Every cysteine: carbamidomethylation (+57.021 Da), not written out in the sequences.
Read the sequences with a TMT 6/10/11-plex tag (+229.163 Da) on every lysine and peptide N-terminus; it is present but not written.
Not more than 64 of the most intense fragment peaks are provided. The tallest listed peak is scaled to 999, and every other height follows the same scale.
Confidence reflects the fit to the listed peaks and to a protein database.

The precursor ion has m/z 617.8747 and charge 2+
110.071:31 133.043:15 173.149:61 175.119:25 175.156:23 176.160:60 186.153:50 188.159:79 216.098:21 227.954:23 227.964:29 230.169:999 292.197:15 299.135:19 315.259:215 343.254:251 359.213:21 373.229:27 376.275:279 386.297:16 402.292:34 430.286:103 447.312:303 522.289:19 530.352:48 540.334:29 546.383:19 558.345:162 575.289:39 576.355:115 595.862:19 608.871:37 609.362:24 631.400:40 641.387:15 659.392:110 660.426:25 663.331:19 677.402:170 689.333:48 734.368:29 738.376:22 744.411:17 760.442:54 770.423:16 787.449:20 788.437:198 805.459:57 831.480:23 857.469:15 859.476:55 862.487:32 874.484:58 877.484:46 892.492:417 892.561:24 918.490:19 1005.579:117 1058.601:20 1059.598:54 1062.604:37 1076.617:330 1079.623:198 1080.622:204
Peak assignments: 376.275 = y1 +K | 447.312 = y2 +A | 576.355 = y3 +E | 677.402 = y4 +T | 805.459 = y5 +Q | 892.492 = y6 +S | 343.254 = b1 +I | 430.286 = b2 +S | 558.345 = b3 +Q | 659.392 = b4 +T | 788.437 = b5 +E | 859.476 = b6 +A | 787.449 = y5-H2O | 874.484 = y6-H2O | 540.334 = b3-H2O | 641.387 = b4-H2O | 770.423 = b5-H2O | 315.259 = a1 | 402.292 = a2 | 530.352 = a3 | 631.400 = a4 | 760.442 = a5 | 831.480 = a6 | 608.871 = parent-H2O²⁺ | 609.362 = parent-NH3²⁺ | 216.098 = int SQ | 230.169 = intact tag
Possible peptides:
* ISQTEAK (secure)
Mods: only the fixed ones; Elemental formula: C48[13C]8H97N11[15N]2O17; Monoisotopic mass: 1233.7334 Da; Mass error: +1.1 ppm; Matched intensity: 68%; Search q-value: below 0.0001; Protein: Ankyrin (Ank, Q24241); Location: 1263-1269; Species: Drosophila melanogaster; Order taken from the database: none

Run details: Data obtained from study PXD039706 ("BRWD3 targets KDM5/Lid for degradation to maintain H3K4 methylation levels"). The sample is from Drosophila melanogaster. Peptides were generated by digestion with trypsin. Note that the data were acquired on Orbitrap Fusion with HCD fragmentation.